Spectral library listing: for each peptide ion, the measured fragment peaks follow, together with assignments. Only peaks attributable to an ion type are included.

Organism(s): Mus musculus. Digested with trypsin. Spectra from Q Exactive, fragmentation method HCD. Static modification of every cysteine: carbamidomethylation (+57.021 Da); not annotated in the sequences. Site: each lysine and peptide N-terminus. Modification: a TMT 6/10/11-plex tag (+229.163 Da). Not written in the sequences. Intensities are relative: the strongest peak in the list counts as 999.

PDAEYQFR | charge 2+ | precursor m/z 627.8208
101.071	51	imm(Q)
112.087	71	imm(R-NH3)
120.081	170	imm(F)
136.076	355	imm(Y)
158.093	198	y1-NH3
175.119	368	y1
230.170	999	cleaved tag
292.130	65	internal YQ
305.161	87	y2-NH3
442.251	356	b2
513.289	102	b3
613.310	181	y4
614.332	57	a4
642.330	365	b4
805.393	119	b5
813.389	304	y6
933.453	98	b6
Probability: 99%

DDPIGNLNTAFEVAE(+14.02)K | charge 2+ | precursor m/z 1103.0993
120.081	66	imm(F)
230.170	354	cleaved tag
345.198	330	b1
376.276	49	y1
442.214	57	b2-H2O
460.225	999	b2
519.334	117	y2
557.277	73	b3
590.372	180	y3
642.368	65	a4
670.361	86	b4
689.441	60	y4
727.382	30	b5
818.484	42	y5
841.425	86	b6
954.511	29	b7
965.550	53	y6
1036.587	26	y7
Probability: 90%